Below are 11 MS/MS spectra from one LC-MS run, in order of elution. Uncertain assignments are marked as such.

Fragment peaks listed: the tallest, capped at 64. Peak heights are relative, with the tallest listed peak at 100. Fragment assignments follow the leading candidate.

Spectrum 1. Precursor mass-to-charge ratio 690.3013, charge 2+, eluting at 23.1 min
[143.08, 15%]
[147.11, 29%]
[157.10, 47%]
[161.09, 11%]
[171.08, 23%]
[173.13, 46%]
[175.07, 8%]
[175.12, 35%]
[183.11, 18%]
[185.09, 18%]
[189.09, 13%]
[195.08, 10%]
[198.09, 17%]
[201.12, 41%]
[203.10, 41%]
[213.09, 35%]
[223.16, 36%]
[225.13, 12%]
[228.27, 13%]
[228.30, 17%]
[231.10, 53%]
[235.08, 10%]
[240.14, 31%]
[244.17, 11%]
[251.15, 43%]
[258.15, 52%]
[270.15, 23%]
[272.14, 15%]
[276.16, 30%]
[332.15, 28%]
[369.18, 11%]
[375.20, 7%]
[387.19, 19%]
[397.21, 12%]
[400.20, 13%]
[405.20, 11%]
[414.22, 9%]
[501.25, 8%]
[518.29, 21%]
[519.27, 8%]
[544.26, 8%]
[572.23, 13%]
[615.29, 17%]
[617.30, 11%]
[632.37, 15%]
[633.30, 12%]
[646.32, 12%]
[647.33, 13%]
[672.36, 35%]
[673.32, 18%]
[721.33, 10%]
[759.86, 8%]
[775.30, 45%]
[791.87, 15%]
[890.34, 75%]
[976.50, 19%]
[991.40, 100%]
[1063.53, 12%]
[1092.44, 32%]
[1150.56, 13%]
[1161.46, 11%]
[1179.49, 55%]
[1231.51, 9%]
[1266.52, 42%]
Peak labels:
173.13 → a2
175.12 → y1
183.11 → b2-H2O
201.12 → b2
270.15 → b3-H2O
272.14 → y2
400.20 → y3
501.25 → y4
615.29 → y5
775.30 → y6
890.34 → y7
991.40 → y8
1092.44 → y9
1161.46 → y10-H2O
1179.49 → y10
1266.52 → y11
Interpretation: LSSTTDC[Carbamidomethyl]NTQD[Dehydrated]R - 0.85; other - 0.15
Bonds covered: 11 of 11
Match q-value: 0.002

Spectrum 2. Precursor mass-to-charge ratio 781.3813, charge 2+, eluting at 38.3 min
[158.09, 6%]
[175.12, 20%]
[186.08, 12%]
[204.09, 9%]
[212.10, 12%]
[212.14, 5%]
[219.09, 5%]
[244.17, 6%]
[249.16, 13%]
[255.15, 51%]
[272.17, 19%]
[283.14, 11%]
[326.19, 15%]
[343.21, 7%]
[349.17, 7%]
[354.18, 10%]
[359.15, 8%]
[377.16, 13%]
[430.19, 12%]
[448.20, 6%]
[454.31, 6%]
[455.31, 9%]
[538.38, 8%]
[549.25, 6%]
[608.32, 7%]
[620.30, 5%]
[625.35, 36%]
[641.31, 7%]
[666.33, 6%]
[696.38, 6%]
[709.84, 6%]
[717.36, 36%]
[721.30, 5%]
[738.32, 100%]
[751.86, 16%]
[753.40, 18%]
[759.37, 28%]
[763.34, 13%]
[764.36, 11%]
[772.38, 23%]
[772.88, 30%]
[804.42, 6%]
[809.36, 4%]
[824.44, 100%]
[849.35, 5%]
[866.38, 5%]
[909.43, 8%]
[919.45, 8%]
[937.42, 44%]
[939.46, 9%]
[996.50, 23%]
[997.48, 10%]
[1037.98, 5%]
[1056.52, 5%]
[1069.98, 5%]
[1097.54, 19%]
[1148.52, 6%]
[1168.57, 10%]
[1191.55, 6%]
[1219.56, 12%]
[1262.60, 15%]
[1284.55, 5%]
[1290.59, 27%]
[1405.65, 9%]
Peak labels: no ion series assigned
Interpretation: unassigned

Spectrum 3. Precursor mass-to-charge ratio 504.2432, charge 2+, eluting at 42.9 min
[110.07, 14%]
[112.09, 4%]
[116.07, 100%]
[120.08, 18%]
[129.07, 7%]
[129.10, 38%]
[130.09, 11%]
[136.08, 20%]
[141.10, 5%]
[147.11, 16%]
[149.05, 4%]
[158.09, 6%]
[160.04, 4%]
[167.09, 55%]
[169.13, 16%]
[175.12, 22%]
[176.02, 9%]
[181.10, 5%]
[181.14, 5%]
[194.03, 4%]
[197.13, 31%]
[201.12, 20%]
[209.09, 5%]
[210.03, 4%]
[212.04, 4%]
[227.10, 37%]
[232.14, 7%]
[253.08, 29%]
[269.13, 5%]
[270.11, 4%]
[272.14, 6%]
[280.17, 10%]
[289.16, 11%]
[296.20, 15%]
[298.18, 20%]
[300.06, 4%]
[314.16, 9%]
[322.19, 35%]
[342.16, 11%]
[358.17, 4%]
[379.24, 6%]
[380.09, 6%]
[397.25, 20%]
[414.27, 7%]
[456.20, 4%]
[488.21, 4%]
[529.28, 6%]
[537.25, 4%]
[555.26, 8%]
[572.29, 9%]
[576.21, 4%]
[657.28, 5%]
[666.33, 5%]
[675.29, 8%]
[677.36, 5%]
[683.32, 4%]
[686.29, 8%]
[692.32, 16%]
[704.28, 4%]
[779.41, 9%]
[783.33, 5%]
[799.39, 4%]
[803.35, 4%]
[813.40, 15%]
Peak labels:
110.07 → imm H
112.09 → imm R-NH3
120.08 → imm F
158.09 → y1-NH3
167.09 → a1
175.12 → y1
314.16 → a2
322.19 → y2
342.16 → b2
666.33 → y5
686.29 → b5
813.40 → y6
Interpretation: H[Carbamidomethyl]FQTDFR - 0.75; [Carbamidomethyl]-HFQTDFR - 0.15

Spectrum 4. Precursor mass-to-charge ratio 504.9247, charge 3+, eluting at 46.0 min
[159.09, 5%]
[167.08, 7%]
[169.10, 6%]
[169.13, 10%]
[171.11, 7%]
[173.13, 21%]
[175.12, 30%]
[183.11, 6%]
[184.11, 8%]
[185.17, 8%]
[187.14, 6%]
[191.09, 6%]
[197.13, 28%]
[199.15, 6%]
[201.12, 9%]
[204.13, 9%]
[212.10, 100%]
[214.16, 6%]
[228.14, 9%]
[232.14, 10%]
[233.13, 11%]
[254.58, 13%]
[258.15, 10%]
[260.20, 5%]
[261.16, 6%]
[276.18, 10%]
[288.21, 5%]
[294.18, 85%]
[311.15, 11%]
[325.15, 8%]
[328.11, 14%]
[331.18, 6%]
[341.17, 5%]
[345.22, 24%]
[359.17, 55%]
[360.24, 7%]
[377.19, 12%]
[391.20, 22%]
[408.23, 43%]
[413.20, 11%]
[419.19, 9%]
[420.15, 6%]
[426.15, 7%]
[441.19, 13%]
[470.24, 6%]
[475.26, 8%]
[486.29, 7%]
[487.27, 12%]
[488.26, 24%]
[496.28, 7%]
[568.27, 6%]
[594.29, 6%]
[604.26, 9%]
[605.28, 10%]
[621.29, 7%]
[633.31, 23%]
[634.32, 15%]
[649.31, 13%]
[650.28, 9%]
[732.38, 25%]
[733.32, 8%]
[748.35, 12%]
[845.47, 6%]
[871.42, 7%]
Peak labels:
214.16 → a2
325.15 → b5-H2O++
345.22 → y3
633.31 → y6
650.28 → b5-NH3
732.38 → y7
845.47 → y8
Interpretation: QLC[Carbamidomethyl]QHIVGC[Carbamidomethyl]APTK via the M+1 peak - 0.50; other - 0.50

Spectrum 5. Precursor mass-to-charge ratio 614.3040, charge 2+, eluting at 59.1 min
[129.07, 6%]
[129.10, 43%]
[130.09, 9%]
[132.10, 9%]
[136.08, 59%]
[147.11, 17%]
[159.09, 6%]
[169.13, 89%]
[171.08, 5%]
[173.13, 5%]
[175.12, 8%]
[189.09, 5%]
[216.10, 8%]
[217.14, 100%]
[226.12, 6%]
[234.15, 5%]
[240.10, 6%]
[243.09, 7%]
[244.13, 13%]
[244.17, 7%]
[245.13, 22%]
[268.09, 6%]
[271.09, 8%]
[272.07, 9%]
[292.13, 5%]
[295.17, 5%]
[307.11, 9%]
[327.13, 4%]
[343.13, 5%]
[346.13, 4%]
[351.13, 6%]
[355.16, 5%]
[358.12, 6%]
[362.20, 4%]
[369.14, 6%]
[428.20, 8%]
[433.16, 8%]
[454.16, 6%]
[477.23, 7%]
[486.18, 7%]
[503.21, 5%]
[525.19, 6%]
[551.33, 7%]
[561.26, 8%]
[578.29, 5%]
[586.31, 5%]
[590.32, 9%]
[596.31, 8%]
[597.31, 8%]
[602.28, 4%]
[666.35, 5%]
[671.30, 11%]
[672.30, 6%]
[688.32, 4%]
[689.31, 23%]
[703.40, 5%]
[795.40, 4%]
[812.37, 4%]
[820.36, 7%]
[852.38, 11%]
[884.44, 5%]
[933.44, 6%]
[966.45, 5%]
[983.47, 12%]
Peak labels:
132.10 → y1
136.08 → imm Y
217.14 → a2
245.13 → b2
295.17 → y2
346.13 → int TED
433.16 → int STED
551.33 → y4
666.35 → y5
795.40 → y6
933.44 → b8
966.45 → y8-NH3
983.47 → y8
Interpretation: IMSTEDKQYL - 0.85; other - 0.15
Bonds covered: 6 of 9
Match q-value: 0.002
Cleavage: one end was not made by the enzyme

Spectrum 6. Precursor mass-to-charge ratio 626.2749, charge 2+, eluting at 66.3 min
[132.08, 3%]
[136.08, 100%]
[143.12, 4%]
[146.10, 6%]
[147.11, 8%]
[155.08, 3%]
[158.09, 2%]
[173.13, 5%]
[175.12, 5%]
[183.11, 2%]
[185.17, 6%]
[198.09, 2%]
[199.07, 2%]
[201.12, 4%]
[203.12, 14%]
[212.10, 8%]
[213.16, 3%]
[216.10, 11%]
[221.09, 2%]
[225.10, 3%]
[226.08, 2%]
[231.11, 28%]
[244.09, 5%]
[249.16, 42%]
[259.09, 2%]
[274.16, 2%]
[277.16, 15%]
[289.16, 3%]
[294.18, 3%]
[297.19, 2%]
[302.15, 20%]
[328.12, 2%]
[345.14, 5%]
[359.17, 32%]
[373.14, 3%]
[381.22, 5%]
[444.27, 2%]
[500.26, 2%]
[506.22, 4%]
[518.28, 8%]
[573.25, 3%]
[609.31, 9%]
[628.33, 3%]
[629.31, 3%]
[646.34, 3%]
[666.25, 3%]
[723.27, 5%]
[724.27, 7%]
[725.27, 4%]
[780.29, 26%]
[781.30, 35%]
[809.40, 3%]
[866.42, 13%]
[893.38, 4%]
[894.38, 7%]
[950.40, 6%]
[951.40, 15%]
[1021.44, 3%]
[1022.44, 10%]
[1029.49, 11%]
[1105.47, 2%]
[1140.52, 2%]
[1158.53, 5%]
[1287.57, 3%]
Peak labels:
146.10 → a1
158.09 → y1-NH3
175.12 → y1
203.12 → a2
231.11 → b2
274.16 → a3
289.16 → y3
302.15 → b3
359.17 → b4
506.22 → y5
666.25 → y6
723.27 → y7
780.29 → y8
893.38 → y9
950.40 → y10
1021.44 → y11
Interpretation: [Delta:H(2)C(2)]-FGAGLGGC[Carbamidomethyl]GC[Carbamidomethyl]GGR - 0.90
Bonds covered: 9 of 12
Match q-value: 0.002

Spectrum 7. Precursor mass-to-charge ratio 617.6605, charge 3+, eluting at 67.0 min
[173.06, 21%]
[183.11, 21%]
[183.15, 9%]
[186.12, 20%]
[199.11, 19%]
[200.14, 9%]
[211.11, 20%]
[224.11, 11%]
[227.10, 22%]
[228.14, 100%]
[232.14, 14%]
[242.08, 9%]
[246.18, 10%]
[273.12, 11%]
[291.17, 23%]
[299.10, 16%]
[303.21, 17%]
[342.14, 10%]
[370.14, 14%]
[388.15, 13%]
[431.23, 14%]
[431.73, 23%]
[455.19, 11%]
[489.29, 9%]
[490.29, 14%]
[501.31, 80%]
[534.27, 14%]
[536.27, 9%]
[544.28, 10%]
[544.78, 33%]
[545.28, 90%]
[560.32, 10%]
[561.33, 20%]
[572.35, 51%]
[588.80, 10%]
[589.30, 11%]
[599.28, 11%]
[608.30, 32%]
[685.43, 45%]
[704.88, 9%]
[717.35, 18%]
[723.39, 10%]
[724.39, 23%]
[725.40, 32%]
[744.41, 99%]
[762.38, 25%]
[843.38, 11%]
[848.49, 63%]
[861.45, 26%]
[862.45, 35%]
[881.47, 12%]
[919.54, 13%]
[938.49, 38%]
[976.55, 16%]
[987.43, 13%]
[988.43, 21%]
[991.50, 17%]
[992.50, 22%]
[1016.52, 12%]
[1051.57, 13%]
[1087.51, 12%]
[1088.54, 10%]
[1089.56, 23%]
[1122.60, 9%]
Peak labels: no ion series assigned
Interpretation: unidentified

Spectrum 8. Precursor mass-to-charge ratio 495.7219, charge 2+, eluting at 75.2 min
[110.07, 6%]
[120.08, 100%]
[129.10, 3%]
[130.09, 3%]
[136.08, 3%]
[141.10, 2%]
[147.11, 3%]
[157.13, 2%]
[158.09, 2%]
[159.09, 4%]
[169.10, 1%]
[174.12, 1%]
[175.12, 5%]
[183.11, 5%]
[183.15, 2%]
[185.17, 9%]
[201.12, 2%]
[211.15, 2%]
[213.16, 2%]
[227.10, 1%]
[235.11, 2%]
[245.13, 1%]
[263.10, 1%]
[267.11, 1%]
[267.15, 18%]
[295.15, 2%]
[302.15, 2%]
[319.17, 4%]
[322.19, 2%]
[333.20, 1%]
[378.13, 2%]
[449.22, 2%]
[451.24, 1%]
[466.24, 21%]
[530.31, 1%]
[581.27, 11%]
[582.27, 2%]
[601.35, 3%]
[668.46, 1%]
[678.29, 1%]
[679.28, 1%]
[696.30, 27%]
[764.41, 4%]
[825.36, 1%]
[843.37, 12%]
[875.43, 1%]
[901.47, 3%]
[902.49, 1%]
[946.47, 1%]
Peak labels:
120.08 → imm F
158.09 → y1-NH3
175.12 → y1
235.11 → int FD-CO
245.13 → y2-NH3
263.10 → int FD
267.15 → a2
295.15 → b2
302.15 → y3-NH3
319.17 → y3
378.13 → int FDD
449.22 → y4-NH3
466.24 → y4
581.27 → y5
678.29 → y6-H2O
679.28 → y6-NH3
696.30 → y6
825.36 → y7-H2O
843.37 → y7
Interpretation: FFDDFGSR - 0.99
Bonds covered: 6 of 7
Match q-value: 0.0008
Cleavage: one end was not made by the enzyme

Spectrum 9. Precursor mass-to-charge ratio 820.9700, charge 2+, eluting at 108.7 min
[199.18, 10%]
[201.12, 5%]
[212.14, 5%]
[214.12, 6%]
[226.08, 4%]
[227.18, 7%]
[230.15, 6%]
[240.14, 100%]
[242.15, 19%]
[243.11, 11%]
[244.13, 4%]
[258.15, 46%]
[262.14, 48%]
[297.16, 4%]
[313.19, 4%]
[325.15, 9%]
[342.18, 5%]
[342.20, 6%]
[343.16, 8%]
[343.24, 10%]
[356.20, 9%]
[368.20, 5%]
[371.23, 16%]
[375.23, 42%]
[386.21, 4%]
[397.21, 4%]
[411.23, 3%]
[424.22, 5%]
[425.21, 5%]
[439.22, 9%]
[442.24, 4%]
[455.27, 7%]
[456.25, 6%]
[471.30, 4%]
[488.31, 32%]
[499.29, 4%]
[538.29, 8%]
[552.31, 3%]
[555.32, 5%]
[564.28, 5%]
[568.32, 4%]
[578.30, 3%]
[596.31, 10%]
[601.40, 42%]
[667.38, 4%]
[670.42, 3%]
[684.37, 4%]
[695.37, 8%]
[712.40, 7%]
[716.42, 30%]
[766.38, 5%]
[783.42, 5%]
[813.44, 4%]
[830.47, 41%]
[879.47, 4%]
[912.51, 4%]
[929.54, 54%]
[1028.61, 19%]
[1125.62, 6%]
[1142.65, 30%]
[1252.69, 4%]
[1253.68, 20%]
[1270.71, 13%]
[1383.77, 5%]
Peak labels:
199.18 → int II-CO
201.12 → int SI
214.12 → int NV
227.18 → int II
230.15 → a3
240.14 → b3-H2O
242.15 → int IQ
243.11 → int QN
244.13 → y2-H2O
258.15 → b3
262.14 → y2
313.19 → int NVV
342.20 → int N[Deamidated]LI
343.16 → int NN[Deamidated]L
343.24 → a4
356.20 → int IQN
371.23 → b4
375.23 → y3
442.24 → int VNN[Deamidated]L
456.25 → int NN[Deamidated]LI
471.30 → a5
488.31 → y4
499.29 → b5
596.31 → b6-NH3
601.40 → y5
695.37 → b7-NH3
712.40 → b7
716.42 → y6
813.44 → y7-NH3
830.47 → y7
912.51 → y8-NH3
929.54 → y8
1028.61 → y9
1125.62 → y10-NH3
1142.65 → y10
1252.69 → y11-H2O
1253.68 → y11-NH3
1270.71 → y11
Interpretation: GSIIQNVVNN[Deamidated]LIIDK - 0.99
Bonds covered: 11 of 14
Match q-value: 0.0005

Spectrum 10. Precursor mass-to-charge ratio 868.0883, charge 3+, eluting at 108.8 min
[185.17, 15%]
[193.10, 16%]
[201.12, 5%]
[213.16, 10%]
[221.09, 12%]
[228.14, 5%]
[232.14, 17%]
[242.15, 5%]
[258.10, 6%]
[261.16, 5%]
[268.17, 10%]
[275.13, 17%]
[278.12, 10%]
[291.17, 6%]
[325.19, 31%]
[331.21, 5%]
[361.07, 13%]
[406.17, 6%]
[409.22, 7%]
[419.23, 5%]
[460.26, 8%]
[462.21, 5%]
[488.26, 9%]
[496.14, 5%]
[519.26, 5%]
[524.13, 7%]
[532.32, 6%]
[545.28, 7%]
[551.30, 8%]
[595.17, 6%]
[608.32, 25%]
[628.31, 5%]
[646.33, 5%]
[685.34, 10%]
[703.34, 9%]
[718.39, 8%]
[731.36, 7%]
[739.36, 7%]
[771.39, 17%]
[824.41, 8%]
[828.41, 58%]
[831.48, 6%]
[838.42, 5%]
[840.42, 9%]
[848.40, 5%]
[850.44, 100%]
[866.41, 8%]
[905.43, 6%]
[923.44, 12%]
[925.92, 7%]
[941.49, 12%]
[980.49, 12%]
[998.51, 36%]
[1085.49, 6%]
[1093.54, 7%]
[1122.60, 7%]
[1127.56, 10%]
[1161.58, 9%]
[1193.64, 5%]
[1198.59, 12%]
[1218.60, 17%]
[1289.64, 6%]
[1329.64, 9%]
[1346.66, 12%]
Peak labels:
193.10 → int GY-CO
221.09 → int GY
228.14 → int GLG
232.14 → y2
268.17 → b3
278.12 → int GYG
325.19 → b4
331.21 → y3
460.26 → a5
488.26 → b5
545.28 → b6
551.30 → y5
608.32 → y6
628.31 → b7-H2O
646.33 → b7
685.34 → b8-H2O
703.34 → b8
771.39 → y7
828.41 → y8
840.42 → y17++
848.40 → b9-H2O
866.41 → b9
905.43 → b10-H2O
923.44 → b10
941.49 → y9
998.51 → y10
1093.54 → b12
1161.58 → y11
1218.60 → y12
1289.64 → y13
1329.64 → y14-NH3
1346.66 → y14
Interpretation: [Delta:H(2)C(2)]-AGLGYGTGYGLGYGAGYGLGYGGYVGR - 0.85; other - 0.15
Bonds covered: 21 of 26
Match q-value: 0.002

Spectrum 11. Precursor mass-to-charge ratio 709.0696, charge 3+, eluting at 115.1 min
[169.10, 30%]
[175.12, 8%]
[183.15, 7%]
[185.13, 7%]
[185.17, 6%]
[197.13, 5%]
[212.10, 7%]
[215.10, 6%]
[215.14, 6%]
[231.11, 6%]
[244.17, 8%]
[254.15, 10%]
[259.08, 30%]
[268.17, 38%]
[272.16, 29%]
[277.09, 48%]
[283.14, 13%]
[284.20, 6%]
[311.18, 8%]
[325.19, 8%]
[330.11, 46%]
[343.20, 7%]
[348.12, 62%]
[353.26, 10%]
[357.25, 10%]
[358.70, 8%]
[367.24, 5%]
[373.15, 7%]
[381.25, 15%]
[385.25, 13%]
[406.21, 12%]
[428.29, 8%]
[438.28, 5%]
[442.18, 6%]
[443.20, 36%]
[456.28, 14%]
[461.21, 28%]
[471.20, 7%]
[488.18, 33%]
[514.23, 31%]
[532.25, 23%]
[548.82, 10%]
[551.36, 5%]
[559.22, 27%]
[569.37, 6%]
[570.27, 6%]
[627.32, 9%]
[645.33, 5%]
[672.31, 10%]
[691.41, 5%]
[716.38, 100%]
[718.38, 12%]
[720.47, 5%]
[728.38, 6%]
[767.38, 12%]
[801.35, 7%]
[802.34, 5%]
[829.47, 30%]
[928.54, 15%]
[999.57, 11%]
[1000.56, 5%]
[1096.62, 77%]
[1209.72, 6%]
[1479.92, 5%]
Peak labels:
212.10 → b3-CH4SO
254.15 → int LTG-H2O
268.17 → int PAV
272.16 → int LTG
283.14 → b4-CH4SO
284.20 → int GLL
311.18 → int PNV
325.19 → int LPN
343.20 → int ALTG
358.70 → y6++
381.25 → int GLLP
385.25 → int LTGL
406.21 → y3
471.20 → int PNVC[Carbamidomethyl]
548.82 → y10++
570.27 → int PNVC[Carbamidomethyl]V
716.38 → y6
829.47 → y7
928.54 → y8
999.57 → y9
1096.62 → y10
1209.72 → y11
Interpretation: GM[Oxidation]AALALTGLLPAVLPNVC[Carbamidomethyl]VK via the M+1 peak - 0.90
Bonds covered: 7 of 20
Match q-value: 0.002

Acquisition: The biological material was derived from Bombyx mori. Recorded for this sample: material: whole animal; time: egg, freshly laid (white); stage: egg. Proteins were proteolysed with trypsin. Acquisition details: instrument Orbitrap Exploris 480, fragmentation HCD.